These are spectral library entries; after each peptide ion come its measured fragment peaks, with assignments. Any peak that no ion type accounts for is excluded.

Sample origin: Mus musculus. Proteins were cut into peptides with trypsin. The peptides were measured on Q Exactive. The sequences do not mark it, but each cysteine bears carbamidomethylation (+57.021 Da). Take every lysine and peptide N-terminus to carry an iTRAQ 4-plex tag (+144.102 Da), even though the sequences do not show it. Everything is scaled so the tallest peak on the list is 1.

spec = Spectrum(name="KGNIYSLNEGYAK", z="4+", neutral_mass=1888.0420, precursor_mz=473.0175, ms2=[(102.055, 0.11, "imm(E)"), (136.076, 0.88, "imm(Y)"), (145.108, 0.19, "tag ion"), (209.157, 0.06, "b1++"), (291.215, 0.65, "y1"), (294.689, 0.24, "b3++"), (351.231, 0.31, "b4++"), (362.252, 1.00, "y2"), (417.306, 0.08, "b1"), (432.762, 0.23, "b5++"), (467.274, 0.71, "b6-H2O++"), (476.279, 0.53, "b6++"), (523.817, 0.10, "b7-H2O++"), (525.317, 0.24, "y3"), (532.822, 0.06, "b7++"), (582.337, 0.24, "y4"), (588.371, 0.17, "b3"), (589.844, 0.11, "b8++"), (673.461, 0.09, "a4"), (701.455, 0.21, "b4"), (864.519, 0.10, "b5"), (933.542, 0.16, "b6-H2O"), (951.550, 0.07, "b6")])
Estimated probability: 99%